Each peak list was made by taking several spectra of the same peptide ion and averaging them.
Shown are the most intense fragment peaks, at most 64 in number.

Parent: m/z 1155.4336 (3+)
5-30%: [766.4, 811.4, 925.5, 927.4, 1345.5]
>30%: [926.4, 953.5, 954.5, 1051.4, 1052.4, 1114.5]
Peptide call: S[Phospho]DRQPSEEPEEQVDLEGDDDGMDDDDAGYR
How sure: very weak, 30%
Also possible: SDRQPS[Phospho]EEPEEQVDLEGDDDGMDDDDAGYR, very weak, 25%
Fragment assignments (best match): {"y7": 811.4, "y8": 926.4, "y8 isotope": 927.4, "y10": 1114.5}

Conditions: Species sampled: Zea mays. The data were collected using HCD fragmentation. Expect fragment mass errors of up to 0.5 m/z.